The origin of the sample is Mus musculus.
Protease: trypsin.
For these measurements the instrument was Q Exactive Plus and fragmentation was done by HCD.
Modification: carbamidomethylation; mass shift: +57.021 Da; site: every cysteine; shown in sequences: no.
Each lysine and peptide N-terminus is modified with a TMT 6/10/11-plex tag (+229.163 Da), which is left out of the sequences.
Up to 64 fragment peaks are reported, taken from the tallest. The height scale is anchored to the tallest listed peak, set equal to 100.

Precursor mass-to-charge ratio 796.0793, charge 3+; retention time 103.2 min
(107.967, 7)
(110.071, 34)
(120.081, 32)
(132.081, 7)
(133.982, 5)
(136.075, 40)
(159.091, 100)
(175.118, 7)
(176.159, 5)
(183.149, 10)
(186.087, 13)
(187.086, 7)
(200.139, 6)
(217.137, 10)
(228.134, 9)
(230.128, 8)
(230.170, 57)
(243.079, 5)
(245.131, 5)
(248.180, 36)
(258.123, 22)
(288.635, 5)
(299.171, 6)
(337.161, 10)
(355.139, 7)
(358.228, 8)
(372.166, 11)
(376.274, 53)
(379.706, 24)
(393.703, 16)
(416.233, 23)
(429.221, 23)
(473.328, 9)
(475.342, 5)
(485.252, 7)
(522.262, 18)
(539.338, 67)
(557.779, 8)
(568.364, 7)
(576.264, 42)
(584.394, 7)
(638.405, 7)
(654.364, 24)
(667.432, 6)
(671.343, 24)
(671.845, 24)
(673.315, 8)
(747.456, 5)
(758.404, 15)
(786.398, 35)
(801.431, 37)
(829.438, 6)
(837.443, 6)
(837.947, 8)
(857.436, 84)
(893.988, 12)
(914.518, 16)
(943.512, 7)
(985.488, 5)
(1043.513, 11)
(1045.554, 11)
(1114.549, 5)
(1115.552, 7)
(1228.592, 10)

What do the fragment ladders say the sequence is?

Precursor neutral mass is 2385.216 Da (m/z 796.0793, charge state 3+).

Reading the y ions from the C-terminus, with water plus a proton (19.018) as the start:
y1 376.274: +357.256 = K(+229.16)
y2 539.338: +163.064 = Y
y3 654.364: +115.026 = D
y4 801.431: +147.067 = F
y5 914.518: +113.087 = L/I
y6 1045.554: +131.036 = M
From the final y ion to the whole peptide (MH+): 1340.67 = a gap, not read here

b series, N-terminal end first, starting from the mass of a proton (1.007):
b? 416.233: +415.226 = maybe W, or A + D, or E + G, after taking off the terminal +229.16; order not shown
b? 576.264: +160.031 = C(+57.02)
b? 673.315: +97.051 = P
b? 786.398: +113.083 = L/I
b? 857.436: +71.038 = A
b? 1043.513: +186.077 = W
b? 1114.549: +71.036 = A
b? 1228.592: +114.043 = N

The complement of y 1045.554 lies 113.08 from b 1228.592: L/I

Sequence with mass gaps: [415.226]CPLAWANLMLFDYK. L = Leu or Ile.

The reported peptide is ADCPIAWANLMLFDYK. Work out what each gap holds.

415.226 Da is (tmt)-AD, whose residues add up to 415.227.
The whole peptide comes to 2385.227 Da, against 2385.216 measured.

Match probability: 99%
Peak identities: 120.081 imm F, 136.075 imm Y, 159.091 imm W, 186.087 int. AN, 200.139 int. NL-CO, 217.137 int. LM-CO, 228.134 int. NL, 230.128 int. AW-CO, 230.170 tag ion, 245.131 int. LM, 258.123 int. AW, 299.171 int. ANL, 372.166 int. WAN, 376.274 y1, 416.233 b2, 485.252 int. WANL, 539.338 y2, 576.264 b3, 654.364 y3, 673.315 b4, 758.404 a5, 786.398 b5, 801.431 y4, 829.438 a6, 857.436 b6, 914.518 y5, 1043.513 b7, 1045.554 y6, 1114.549 b8, 1115.552 b8 isotope, 1228.592 b9